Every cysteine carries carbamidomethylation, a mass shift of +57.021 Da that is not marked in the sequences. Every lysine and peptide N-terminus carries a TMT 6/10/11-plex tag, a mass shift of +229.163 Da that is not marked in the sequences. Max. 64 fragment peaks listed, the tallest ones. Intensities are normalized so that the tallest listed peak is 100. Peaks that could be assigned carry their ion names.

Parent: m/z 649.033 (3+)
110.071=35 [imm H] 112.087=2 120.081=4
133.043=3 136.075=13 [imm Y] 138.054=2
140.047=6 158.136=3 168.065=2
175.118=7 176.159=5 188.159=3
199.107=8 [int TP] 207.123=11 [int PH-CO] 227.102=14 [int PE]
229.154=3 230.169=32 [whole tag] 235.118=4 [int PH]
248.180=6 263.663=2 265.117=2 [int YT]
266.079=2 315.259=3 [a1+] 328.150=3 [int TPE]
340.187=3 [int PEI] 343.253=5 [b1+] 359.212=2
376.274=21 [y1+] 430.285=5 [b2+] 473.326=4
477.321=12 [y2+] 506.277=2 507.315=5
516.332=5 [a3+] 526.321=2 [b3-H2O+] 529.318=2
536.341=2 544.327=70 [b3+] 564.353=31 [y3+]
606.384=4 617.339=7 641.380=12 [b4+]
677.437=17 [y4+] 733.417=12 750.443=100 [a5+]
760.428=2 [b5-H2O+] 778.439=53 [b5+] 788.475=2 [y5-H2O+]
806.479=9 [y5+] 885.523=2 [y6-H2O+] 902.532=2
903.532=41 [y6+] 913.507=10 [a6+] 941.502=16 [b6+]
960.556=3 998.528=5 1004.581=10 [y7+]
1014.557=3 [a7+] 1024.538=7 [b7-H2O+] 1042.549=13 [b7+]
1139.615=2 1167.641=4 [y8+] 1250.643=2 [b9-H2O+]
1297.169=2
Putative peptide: LSNPHYTPEISTK
Probability: 0.99
Chemical formula: C82[13C]8H143N19[15N]2O26; Theoretical neutral mass: 1944.0722 Da; Matched intensity: 85%; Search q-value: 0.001; Source protein: Dynein axonemal heavy chain 2 (NEMVEDRAFT_v1g173194, A7SQG6); Protein's organism: Nematostella vectensis; Order not shown by the fragments: none

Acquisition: Origin (species): Nematostella vectensis. Sample conditions: material: decellularized mesoglea (extracellular matrix). Digest: trypsin. Measurements were performed with Q Exactive as the instrument.